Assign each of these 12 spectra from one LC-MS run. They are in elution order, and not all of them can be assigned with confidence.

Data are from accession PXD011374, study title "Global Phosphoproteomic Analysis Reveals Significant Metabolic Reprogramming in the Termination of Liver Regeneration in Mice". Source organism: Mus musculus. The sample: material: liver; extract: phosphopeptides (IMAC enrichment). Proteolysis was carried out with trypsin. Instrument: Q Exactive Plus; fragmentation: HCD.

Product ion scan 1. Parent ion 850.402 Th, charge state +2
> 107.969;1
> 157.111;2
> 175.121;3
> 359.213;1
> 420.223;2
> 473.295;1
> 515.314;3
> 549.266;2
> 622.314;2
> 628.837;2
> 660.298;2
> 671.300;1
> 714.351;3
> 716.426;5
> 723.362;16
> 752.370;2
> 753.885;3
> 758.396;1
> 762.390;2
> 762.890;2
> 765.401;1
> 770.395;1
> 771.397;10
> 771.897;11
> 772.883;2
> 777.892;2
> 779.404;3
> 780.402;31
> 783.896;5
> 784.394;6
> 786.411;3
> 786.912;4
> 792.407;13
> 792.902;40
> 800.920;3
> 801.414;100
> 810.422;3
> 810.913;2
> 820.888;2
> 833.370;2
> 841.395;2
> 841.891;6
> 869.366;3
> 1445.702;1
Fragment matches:
y1 +R: 175.121
y4 +TSG: 420.223
y5 +E: 549.266
y11^2: 671.300
b1 +[+229.1629]-E: 359.213
b2 +R: 515.314
y1-18: 157.111
y6-18: 660.298
y11-98^2: 622.314
b11-98^2: 714.351
p-98^2: 801.414
p-18^2: 841.395
p-17^2: 841.891
Best candidate: [+229.1629]-ERPS[+79.9663]SREETSGR
Probability: 0.45
Lower-ranked matches: [+229.1629]-ERPSS[+79.9663]REETSGR, 0.45
Protein: Tight junction protein 2 (Tjp2, Q9Z0U1)
Location: 417-428
Organism: Mus musculus

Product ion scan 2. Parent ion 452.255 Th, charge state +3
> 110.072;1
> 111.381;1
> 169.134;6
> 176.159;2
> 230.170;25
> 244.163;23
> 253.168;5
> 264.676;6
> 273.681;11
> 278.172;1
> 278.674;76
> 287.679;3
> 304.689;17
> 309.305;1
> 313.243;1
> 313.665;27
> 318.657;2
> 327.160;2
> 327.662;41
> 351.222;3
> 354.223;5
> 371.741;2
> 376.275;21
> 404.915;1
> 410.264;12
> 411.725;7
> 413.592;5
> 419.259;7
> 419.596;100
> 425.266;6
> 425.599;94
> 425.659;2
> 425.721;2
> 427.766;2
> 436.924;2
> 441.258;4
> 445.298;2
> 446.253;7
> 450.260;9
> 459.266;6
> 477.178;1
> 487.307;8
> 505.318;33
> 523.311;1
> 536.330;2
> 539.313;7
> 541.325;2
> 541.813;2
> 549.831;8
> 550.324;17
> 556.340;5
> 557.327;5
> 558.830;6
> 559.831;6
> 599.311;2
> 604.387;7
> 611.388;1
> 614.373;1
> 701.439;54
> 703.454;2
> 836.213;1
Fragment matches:
y1 +K[+229.1629]: 376.275
y2 +E: 505.318
y3 +V: 604.387
y4 +P: 701.439
y4^2: 351.222
b2^2 +[+229.1629]-TR: 244.163
b3^2 +S[+79.9663]: 327.662
b5^2 +PV: 425.721
y2-18: 487.307
b3-98: 556.340
b3-98^2: 278.674
b3-18^2: 318.657
b6-98^2: 441.258
p-98^3: 419.596
p-18^3: 446.253
cleaved tag: 230.170
Best candidate: [+229.1629]-TRS[+79.9663]PVEK[+229.1629]
Probability: 0.98
Mods: a TMT 6/10/11-plex tag on the N-terminus, phosphorylation on S3 and a TMT 6/10/11-plex tag on K7
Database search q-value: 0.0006
Protein: Peptidyl-prolyl cis-trans isomerase G (Ppig, A2AR02)
Location: 712-718
Organism: Mus musculus

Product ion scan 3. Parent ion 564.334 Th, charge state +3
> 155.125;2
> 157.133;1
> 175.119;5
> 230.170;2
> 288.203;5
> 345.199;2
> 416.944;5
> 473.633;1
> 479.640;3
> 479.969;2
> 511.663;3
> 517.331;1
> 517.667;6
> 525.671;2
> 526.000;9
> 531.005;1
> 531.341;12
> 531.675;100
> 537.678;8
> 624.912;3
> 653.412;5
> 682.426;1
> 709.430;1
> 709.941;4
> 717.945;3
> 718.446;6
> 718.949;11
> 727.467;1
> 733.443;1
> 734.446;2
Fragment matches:
y1 +R: 175.119
y2 +L: 288.203
b1 +[+229.1629]-D: 345.199
y6-98^2: 624.912
b5-98^2: 653.412
b6-98^2: 709.941
p-98^3: 531.675
cleaved tag: 230.170
Best candidate: [+229.1629]-DK[+229.1629]YK[+229.1629]T[+79.9663]LR
Probability: 0.90
Mods: a TMT 6/10/11-plex tag on the N-terminus, a TMT 6/10/11-plex tag on K2, a TMT 6/10/11-plex tag on K4 and phosphorylation on T5
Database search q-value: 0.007

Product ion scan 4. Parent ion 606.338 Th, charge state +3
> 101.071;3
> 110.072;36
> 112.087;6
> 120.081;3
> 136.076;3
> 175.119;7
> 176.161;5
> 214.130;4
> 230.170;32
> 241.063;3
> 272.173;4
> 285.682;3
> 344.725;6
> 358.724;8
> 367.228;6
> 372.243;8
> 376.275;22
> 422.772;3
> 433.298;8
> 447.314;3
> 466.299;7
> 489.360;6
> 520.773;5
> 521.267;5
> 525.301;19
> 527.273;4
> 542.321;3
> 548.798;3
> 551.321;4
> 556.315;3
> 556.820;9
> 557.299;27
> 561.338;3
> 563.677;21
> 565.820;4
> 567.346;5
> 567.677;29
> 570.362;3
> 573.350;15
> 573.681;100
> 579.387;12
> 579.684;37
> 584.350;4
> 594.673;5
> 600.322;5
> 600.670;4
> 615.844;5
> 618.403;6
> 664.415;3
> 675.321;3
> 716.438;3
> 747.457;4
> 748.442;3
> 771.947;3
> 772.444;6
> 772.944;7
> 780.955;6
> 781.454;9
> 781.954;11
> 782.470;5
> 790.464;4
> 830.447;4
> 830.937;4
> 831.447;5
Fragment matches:
y1 +K[+229.1629]: 376.275
y2 +I: 489.360
y3 +E: 618.403
y4 +E: 747.457
b3-98^2: 372.243
b4-98^2: 422.772
b5-17^2: 527.273
b6-98^2: 551.321
b7-98^2: 615.844
p-98^3: 573.681
p-17^3: 600.670
imm. Q: 101.071
cleaved tag: 230.170
Best candidate: [+229.1629]-K[+229.1629]SS[+79.9663]TQEEIK[+229.1629]
Probability: 0.70
Lower-ranked matches: [+229.1629]-K[+229.1629]S[+79.9663]STQEEIK[+229.1629], 0.25; [+229.1629]-K[+229.1629]SST[+79.9663]QEEIK[+229.1629], 0.05
Protein: Cofilin-2 (Cfl2, P45591)
Location: 22-30
Organism: Mus musculus

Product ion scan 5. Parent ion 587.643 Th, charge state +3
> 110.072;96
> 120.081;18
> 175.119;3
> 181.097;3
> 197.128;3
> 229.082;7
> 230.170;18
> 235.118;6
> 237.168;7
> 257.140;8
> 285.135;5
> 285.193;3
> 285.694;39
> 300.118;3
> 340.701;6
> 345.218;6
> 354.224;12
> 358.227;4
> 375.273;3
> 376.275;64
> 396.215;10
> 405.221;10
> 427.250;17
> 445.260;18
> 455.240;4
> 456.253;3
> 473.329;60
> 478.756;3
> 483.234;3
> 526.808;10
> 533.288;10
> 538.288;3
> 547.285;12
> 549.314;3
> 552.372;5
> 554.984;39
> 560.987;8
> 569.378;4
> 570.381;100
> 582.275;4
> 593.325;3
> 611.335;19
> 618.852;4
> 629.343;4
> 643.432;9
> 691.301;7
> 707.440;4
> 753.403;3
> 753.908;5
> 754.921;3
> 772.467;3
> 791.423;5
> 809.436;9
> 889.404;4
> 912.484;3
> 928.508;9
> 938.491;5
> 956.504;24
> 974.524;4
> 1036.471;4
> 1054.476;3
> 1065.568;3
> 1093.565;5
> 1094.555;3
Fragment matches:
y1 +K[+229.1629]: 376.275
y2 +P: 473.329
y2^2: 237.168
y3 +P: 570.381
y3^2: 285.694
y4 +H: 707.440
y4^2: 354.224
y7^2 +PTF: 526.808
y9^2 +PS: 618.852
b2 +[+229.1629]-GA: 358.227
b8: 1054.476
y3-18: 552.372
b3-98: 427.250
b5-98: 611.335
b5-18: 691.301
b7-98: 809.436
b7-18: 889.404
b8-98: 956.504
b8-18: 1036.471
b9-98: 1093.565
b9-98^2: 547.285
p-98^3: 554.984
int. HP: 235.118
int. FH-28: 257.140
int. FH: 285.135
int. PTFH: 483.234
imm. H: 110.072
imm. F: 120.081
cleaved tag: 230.170
Best candidate: [+229.1629]-GAS[+79.9663]PSPTFHPPK[+229.1629]
Probability: 0.50
Lower-ranked matches: [+229.1629]-GASPS[+79.9663]PTFHPPK[+229.1629], 0.45
Protein: Perilipin-5 (Plin5, Q8BVZ1)
Location: 262-273
Organism: Mus musculus

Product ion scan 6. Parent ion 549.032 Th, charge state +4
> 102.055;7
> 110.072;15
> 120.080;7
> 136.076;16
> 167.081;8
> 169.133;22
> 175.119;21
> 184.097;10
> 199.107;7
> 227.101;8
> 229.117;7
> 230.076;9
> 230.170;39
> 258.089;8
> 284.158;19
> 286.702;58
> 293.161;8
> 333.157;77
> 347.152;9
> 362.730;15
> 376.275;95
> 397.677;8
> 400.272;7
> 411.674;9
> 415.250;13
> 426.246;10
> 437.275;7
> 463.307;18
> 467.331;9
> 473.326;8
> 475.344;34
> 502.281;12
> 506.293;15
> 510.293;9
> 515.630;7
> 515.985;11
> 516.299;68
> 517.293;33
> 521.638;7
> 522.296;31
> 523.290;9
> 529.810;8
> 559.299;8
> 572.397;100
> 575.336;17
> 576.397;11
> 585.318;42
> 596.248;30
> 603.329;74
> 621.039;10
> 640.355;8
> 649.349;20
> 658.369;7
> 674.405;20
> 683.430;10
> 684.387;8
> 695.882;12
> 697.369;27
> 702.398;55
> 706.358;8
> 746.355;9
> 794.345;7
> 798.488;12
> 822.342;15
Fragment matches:
y1 +K[+229.1629]: 376.275
y2 +V: 475.344
y3 +P: 572.397
y3^2: 286.702
y5 +PE: 798.488
y11^2: 746.355
b2 +[+229.1629]-GQ: 415.250
b3 +S: 502.281
b4 +T: 603.329
b5 +V: 702.398
y4-18: 683.430
y11-98^2: 697.369
b4-18: 585.318
b5-18: 684.387
a4: 575.336
a5: 674.405
int. PE-28: 199.107
int. PE: 227.101
int. PC[+57.0215]: 258.089
imm. E: 102.055
cleaved tag: 230.170
Best candidate: [+229.1629]-GQSTVPPC[+57.0215]TAS[+79.9663]PEPVK[+229.1629]
Probability: 0.80
Lower-ranked matches: [+229.1629]-GQSTVPPC[+57.0215]T[+79.9663]ASPEPVK[+229.1629], 0.15
Protein: Microtubule-associated protein 4 (Map4, P27546)
Location: 588-603
Organism: Mus musculus

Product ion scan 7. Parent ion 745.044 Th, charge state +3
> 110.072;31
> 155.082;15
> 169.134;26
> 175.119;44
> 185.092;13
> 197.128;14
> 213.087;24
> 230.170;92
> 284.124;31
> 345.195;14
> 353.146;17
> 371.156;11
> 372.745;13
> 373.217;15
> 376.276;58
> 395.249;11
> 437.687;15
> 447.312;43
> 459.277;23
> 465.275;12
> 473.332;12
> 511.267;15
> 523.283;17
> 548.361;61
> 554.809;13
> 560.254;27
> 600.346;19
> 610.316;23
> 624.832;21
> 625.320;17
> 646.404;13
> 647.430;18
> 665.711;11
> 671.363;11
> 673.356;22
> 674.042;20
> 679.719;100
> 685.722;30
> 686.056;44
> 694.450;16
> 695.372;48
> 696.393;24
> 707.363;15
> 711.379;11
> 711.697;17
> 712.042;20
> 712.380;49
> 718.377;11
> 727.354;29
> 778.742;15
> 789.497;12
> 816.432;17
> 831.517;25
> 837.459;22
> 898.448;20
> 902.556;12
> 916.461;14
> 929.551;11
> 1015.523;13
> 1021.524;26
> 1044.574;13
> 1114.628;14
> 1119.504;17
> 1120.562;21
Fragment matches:
y1 +K[+229.1629]: 376.276
y2 +A: 447.312
y3 +T: 548.361
y4 +V: 647.430
y5^2 +P: 372.745
y6 +S: 831.517
y7 +A: 902.556
y9 +PD: 1114.628
b8: 1119.504
b8^2: 560.254
b3-18: 523.283
b4-98: 610.316
b5-98: 707.363
b6-18^2: 437.687
b8-98: 1021.524
b8-98^2: 511.267
p-98^3: 712.380
int. PDA: 284.124
int. PDAS: 371.156
imm. H: 110.072
cleaved tag: 230.170
Best candidate: [+229.1629]-SHSS[+79.9663]PSLNPDASPVTAK[+229.1629]
Probability: 0.35
Lower-ranked matches: [+229.1629]-SHS[+79.9663]SPSLNPDASPVTAK[+229.1629], 0.35; [+229.1629]-S[+79.9663]HSSPSLNPDASPVTAK[+229.1629], 0.15; [+229.1629]-SHSSPS[+79.9663]LNPDASPVTAK[+229.1629], 0.10
Protein: PH and SEC7 domain-containing protein 3 (Psd3, Q2PFD7)
Location: 998-1014
Organism: Mus musculus

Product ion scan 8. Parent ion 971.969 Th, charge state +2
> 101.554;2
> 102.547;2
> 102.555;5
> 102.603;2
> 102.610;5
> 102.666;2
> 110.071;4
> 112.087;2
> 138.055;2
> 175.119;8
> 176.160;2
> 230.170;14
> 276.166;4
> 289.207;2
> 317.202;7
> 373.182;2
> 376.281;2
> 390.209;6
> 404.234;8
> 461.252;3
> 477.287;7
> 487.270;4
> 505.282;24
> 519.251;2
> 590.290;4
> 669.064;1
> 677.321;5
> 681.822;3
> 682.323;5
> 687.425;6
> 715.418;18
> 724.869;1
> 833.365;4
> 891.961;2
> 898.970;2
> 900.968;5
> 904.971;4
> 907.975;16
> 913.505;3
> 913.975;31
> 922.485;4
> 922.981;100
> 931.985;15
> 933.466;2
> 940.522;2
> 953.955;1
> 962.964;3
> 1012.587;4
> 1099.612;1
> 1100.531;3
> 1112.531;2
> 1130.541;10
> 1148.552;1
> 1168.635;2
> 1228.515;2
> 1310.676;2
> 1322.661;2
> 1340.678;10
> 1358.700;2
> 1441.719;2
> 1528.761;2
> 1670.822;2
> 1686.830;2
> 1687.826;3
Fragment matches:
y1 +R: 175.119
y2 +T: 276.166
y3 +N: 390.209
y4 +E: 519.251
y5 +A: 590.290
y6 +S: 677.321
y11: 1228.515
b1 +[+229.1629]-S: 317.202
b2 +S: 404.234
b3 +T: 505.282
b5 +PL: 715.418
b8 +PTV: 1012.587
b9 +S: 1099.612
y3-17: 373.182
y11-98: 1130.541
y13-98: 1340.678
y14-98: 1441.719
y15-98: 1528.761
b3-18: 487.270
b10-98: 1168.635
a1: 289.207
a3: 477.287
a5: 687.425
p-98^2: 922.981
p-18^2: 962.964
imm. R-17: 112.087
cleaved tag: 230.170
Best candidate: [+229.1629]-SSTPLPTVSS[+79.9663]SAENTR
Probability: 0.90
Lower-ranked matches: [+229.1629]-SSTPLPTVS[+79.9663]SSAENTR, 0.10
Mods: a TMT 6/10/11-plex tag on the N-terminus and phosphorylation on S10
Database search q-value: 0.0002
Protein: Lamina-associated polypeptide 2, isoforms alpha/zeta (Tmpo, Q61033)
Location: 157-172
Organism: Mus musculus

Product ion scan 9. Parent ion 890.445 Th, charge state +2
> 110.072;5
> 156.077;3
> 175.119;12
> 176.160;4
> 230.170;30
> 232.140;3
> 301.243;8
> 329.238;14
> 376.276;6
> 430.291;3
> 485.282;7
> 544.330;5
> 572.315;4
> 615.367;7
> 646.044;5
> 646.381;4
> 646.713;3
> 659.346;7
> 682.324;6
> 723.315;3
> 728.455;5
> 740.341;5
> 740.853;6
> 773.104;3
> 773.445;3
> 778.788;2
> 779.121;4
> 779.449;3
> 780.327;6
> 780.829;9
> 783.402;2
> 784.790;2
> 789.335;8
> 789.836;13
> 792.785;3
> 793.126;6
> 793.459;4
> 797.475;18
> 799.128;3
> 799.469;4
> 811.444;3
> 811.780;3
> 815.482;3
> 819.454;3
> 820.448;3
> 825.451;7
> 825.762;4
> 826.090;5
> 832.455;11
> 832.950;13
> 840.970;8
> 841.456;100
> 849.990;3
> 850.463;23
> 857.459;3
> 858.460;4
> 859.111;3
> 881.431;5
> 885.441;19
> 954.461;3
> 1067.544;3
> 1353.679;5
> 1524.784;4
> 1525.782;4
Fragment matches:
y1 +R: 175.119
y2 +G: 232.140
y5 +PGV: 485.282
y6 +S: 572.315
y7 +S: 659.346
y9 +PE: 885.441
b1 +[+229.1629]-V: 329.238
b2 +T: 430.291
b3 +N: 544.330
b4 +A: 615.367
b5 +I: 728.455
y10-98: 954.461
y11-98: 1067.544
y14-98: 1353.679
b6-98: 797.475
a1: 301.243
p-98^2: 841.456
p-18^2: 881.431
cleaved tag: 230.170
Best candidate: [+229.1629]-VTNAIS[+79.9663]PESSPGVGR
Probability: 0.99
Mods: a TMT 6/10/11-plex tag on the N-terminus and phosphorylation on S6
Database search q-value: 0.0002
Protein: Pericentriolar material 1 protein (Pcm1, Q9R0L6)
Location: 60-74
Organism: Mus musculus

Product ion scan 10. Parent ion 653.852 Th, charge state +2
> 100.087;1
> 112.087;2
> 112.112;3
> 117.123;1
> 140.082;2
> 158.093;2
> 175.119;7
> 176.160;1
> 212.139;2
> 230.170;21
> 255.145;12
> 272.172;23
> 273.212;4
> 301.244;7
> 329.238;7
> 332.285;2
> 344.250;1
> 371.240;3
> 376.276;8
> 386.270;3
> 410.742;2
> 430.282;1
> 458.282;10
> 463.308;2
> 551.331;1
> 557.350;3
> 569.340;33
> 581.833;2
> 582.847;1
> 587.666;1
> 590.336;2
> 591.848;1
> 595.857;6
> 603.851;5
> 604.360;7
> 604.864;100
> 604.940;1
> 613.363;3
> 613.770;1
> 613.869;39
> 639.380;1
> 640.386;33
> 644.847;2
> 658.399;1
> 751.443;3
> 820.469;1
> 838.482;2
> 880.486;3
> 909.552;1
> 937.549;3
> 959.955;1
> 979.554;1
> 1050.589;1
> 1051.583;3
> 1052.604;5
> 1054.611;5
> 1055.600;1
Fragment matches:
y1 +R: 175.119
y2 +P: 272.172
y3 +V: 371.240
y5 +PT: 569.340
b1 +[+229.1629]-V: 329.238
b2 +E: 458.282
b3 +V: 557.350
y1-17: 158.093
y2-17: 255.145
y5-18: 551.331
y7-98: 751.443
y8-98: 880.486
b4-98: 640.386
b6-98: 838.482
b7-98: 937.549
a1: 301.244
a2: 430.282
p-98^2: 604.864
p-18^2: 644.847
imm. R-17: 112.087
cleaved tag: 230.170
Best candidate: [+229.1629]-VEVT[+79.9663]PTVPR
Probability: 0.98
Mods: a TMT 6/10/11-plex tag on the N-terminus and phosphorylation on T4
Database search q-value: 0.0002
Protein: Hyccin 2 (Hycc2, Q8C729)
Location: 303-311
Organism: Mus musculus

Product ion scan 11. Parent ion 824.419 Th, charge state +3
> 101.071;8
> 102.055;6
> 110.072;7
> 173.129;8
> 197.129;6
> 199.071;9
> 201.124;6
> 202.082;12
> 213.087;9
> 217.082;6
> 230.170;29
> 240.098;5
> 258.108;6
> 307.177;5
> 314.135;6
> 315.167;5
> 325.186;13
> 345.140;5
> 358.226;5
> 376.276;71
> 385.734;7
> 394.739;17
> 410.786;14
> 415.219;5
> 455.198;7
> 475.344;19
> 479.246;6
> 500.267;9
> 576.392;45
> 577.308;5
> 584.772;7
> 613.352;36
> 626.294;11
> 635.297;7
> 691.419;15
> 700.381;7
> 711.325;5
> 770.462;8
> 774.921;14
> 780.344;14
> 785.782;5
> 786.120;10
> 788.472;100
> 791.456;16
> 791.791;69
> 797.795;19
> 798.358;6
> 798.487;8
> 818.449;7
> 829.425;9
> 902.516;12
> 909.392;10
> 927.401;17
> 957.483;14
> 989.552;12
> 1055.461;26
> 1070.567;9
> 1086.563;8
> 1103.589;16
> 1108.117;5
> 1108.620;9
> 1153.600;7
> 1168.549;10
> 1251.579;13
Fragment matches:
y1 +K[+229.1629]: 376.276
y2 +V: 475.344
y3 +T: 576.392
y4 +D: 691.419
y5 +P: 788.472
y5^2: 394.739
y6 +N: 902.516
y7 +S: 989.552
y8 +N: 1103.589
b4: 711.325
b5 +S: 798.358
b6 +E: 927.401
b7 +Q: 1055.461
b8 +L: 1168.549
y5-18: 770.462
y5-18^2: 385.734
y8-17: 1086.563
b3-98: 500.267
b4-98: 613.352
b5-98: 700.381
b5-18: 780.344
b6-98: 829.425
b6-18: 909.392
b7-98: 957.483
b8-98: 1070.567
b9-18: 1251.579
int. LS-28: 173.129
int. SE-18: 199.071
int. LS: 201.124
int. NS: 202.082
int. PD: 213.087
int. SE: 217.082
int. EQ-18: 240.098
int. EQ: 258.108
int. PDT: 314.135
int. TVN: 315.167
int. SEQ: 345.140
imm. Q: 101.071
imm. E: 102.055
cleaved tag: 230.170
Best candidate: [+229.1629]-SNS[+79.9663]LSEQLTVNSNPDTVK[+229.1629]
Probability: 0.70
Lower-ranked matches: [+229.1629]-S[+79.9663]NSLSEQLTVNSNPDTVK[+229.1629], 0.30
Protein: FK506-binding protein 15 (Fkbp15, Q6P9Q6)
Location: 342-359
Organism: Mus musculus

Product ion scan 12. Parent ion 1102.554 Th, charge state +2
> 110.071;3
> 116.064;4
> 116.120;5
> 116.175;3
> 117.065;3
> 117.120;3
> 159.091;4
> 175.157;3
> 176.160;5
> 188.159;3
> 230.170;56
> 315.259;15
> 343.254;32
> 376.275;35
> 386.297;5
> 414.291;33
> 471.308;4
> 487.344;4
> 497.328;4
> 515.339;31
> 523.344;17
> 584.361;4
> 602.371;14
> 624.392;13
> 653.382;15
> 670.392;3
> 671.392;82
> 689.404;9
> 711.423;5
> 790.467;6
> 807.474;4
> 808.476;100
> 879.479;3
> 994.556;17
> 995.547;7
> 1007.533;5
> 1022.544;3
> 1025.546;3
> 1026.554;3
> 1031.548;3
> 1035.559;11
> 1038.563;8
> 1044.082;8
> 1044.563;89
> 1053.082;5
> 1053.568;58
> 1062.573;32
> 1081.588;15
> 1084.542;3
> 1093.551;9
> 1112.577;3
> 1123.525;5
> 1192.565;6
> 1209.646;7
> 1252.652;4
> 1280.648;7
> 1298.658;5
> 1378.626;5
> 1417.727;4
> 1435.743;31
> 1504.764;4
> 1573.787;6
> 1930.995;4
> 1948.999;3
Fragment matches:
y1 +K[+229.1629]: 376.275
y2 +F: 523.344
y3 +T: 624.392
y4 +S: 711.423
y5 +P: 808.476
y6 +W: 994.556
y7 +S: 1081.588
y8 +Q: 1209.646
y10 +PE: 1435.743
b1 +[+229.1629]-L: 343.254
b2 +A: 414.291
b3 +T: 515.339
b4 +S: 602.371
b8: 1123.525
y5-18: 790.467
y10-18: 1417.727
y11-98: 1504.764
b3-18: 497.328
b4-18: 584.361
b5-98: 671.392
b8-98: 1025.546
b9-98: 1112.577
b10-98: 1298.658
b10-18: 1378.626
a1: 315.259
a2: 386.297
a3: 487.344
p-98^2: 1053.568
p-18^2: 1093.551
imm. W: 159.091
cleaved tag: 230.170
Best candidate: [+229.1629]-LATSS[+79.9663]PEQSWPSTFK[+229.1629]
Probability: 0.99
Mods: a TMT 6/10/11-plex tag on the N-terminus, phosphorylation on S5 and a TMT 6/10/11-plex tag on K15
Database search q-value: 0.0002
Protein: Protein PML (Pml, Q60953)
Location: 511-525
Organism: Mus musculus